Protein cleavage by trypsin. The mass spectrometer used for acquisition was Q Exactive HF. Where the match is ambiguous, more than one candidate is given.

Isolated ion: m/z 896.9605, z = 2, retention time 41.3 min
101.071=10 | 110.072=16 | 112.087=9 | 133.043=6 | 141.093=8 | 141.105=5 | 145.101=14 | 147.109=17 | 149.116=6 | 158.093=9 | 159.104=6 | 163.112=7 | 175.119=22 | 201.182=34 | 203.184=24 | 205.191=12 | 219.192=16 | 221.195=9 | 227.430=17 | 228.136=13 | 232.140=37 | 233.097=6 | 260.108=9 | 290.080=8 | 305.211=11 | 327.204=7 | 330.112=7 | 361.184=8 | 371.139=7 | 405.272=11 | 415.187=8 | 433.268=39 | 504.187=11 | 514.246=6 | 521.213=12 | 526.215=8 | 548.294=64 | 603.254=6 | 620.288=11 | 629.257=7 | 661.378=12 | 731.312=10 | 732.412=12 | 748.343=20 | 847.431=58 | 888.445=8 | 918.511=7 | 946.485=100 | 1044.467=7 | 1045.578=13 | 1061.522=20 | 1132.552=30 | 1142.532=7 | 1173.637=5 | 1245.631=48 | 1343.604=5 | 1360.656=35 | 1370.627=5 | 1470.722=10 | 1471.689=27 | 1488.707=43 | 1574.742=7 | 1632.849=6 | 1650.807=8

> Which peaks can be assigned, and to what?
y1 at 175.119, y2 at 232.140, y3 at 361.184, y4 at 521.213, y5 at 620.288, y6 at 748.343, y8 at 946.485, y9 at 1061.522, y10 at 1132.552, y11 at 1245.631, y12 at 1360.656, b1 at 433.268, b2 at 548.294, b3 at 661.378, b4 at 732.412, b5 at 847.431, b7 at 1045.578, b8 at 1173.637, y1-17 at 158.093, y4-17 at 504.187, y5-17 at 603.254, y6-17 at 731.312, y9-17 at 1044.467, y12-17 at 1343.604, a1 at 405.272, parent-17^2 at 888.445, internal VQ at 228.136, internal VC[+57.0215] at 260.108, internal C[+57.0215]E at 290.080, internal VVQ at 327.204, Imm-Q at 101.071, Imm-R-17 at 112.087, Imm-C(cam) at 133.043, intact tag at 305.211

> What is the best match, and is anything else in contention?
[+304.2054]-QDLADVVQVC[+57.0215]EGR
Est. probability: 99%
Runners-up: none

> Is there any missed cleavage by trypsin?
None.